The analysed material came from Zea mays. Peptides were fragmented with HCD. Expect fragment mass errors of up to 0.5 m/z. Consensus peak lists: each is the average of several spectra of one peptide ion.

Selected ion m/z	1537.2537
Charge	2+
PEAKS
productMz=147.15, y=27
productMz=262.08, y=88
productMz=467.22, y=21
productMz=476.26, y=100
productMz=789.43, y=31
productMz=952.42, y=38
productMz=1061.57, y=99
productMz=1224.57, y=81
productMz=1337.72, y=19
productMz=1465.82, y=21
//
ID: FNYSSGQPAPETITDQIYGNTLSISEIK (0.90)
Mods: none; Calculated monoisotopic mass: 3072.4928 Da
Annotated peaks:
476.26	y4
1061.57	y10
262.08	b2
1224.57	y11
952.42	b9
789.43	y7
147.15	y1
1465.82	y13
1337.72	y12